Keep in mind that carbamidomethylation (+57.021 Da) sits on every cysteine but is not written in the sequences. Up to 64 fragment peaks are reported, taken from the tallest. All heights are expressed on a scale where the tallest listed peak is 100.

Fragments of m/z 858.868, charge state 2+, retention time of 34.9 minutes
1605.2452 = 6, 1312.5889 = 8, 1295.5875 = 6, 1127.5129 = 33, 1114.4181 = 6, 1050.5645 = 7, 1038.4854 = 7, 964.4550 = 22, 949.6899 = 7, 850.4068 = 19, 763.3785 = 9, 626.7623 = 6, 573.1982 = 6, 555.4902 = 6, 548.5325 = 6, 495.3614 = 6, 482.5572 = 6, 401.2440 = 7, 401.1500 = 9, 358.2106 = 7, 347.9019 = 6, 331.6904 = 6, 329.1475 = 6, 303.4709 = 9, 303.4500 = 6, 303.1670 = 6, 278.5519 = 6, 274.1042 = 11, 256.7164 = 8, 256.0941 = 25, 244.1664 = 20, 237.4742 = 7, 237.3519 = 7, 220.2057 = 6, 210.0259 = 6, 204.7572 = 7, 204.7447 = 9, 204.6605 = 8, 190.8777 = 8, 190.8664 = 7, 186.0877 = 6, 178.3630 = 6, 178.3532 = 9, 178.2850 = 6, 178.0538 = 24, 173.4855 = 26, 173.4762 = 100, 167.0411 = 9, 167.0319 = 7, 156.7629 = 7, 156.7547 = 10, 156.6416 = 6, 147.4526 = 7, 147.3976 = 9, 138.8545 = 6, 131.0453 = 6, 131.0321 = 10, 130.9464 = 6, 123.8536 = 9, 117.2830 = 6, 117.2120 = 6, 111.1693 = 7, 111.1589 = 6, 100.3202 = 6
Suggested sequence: DTGMGQYNSGNYANPK
Confidence in the match: 99%
Formula: C71H105N21O27S; Calculated monoisotopic mass: 1715.7209 Da; Residues whose order the peaks leave open: D1-G3, G5-Q6, G10-A13, P15-K16
Matched peaks: 244.1664 (y2); 256.0941 (b3-H2O); 274.1042 (b3); 358.2106 (y3); 573.1982 (b6-NH3); 763.3785 (y7); 850.4068 (y8); 964.4550 (y9); 1127.5129 (y10); 1295.5875 (y12-NH3); 1312.5889 (y12)

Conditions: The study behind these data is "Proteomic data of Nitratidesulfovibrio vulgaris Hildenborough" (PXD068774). The sample analysed here came from Nitratidesulfovibrio vulgaris str. Hildenborough. The study examines how the sulfonamide antibiotic sulfamethoxazole (SMX) affects the physiology and proteome of the sulfate-reducing bacterium Nitratidesulfovibrio vulgaris Hildenborough, which transforms SMX anaerobically. Triplicate cultures grown on hydrogen plus acetate with sulfate, with or without 100 µM SMX, and SMX cultures grown with lactate and sulfate were harvested in stationary phase for label-free shotgun proteomics. Sample conditions: strain: Hildenborough DSM 644; material: whole cell pellet; treatment: no sulfamethoxazole; dose: 0 µM; medium: hydrogen, acetate, sulfate; time: day 31, late stationary phase; extract: tryptic digest of crude extract. Cleaved with trypsin. Tandem mass spectra were obtained on Orbitrap Fusion by means of HCD fragmentation.